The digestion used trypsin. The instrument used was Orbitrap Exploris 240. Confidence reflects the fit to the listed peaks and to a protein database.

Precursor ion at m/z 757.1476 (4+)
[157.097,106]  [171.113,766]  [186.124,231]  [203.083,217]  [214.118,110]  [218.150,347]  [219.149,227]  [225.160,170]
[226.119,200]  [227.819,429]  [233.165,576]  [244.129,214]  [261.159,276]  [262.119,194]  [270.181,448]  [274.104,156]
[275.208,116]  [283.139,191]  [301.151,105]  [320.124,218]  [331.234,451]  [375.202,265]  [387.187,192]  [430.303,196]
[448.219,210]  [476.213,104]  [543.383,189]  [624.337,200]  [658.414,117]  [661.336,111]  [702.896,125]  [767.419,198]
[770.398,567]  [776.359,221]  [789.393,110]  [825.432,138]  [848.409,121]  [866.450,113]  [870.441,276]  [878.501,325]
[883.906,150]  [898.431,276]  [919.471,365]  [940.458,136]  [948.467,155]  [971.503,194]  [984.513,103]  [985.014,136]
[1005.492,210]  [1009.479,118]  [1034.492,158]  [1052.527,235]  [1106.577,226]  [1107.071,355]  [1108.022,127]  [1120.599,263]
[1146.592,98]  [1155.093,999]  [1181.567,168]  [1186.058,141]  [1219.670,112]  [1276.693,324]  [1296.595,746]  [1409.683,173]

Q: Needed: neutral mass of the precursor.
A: 3024.561 Da, which is the difference m/z − 1.00728 multiplied by 4.

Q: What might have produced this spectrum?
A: IGVFGDKPPFGYVDEKGVNQGYDIVLAK
Estimated probability: 99%
Next best: none

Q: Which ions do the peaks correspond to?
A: 218.150 y2 +AK, 331.234 y3 +L, 430.303 y4 +V, 543.383 y5 +I, 658.414 y6 +D, 878.501 y8 +GY, 1120.599 y10 +NQ, 1219.670 y11 +V, 1276.693 y12 +G, 702.896 y13++ +K, 767.419 y14++ +E, 984.513 y18++, 1106.577 y20++ +PF, 1155.093 y21++ +P, 770.398 y21+++, 870.441 y24+++ +GDK, 919.471 y25+++ +F, 971.503 y27+++ +GV, 171.113 b2 +IG, 270.181 b3 +V, 1146.592 y21-NH3++, 157.097 internal GV, 186.124 internal KG, 214.118 internal VN, 244.129 internal DK, 301.151 internal GDK, 320.124 internal FGD, 448.219 internal FGDK, 661.336 internal PPFGYV, 985.014 y18++ M+1, 1107.071 y20++ M+1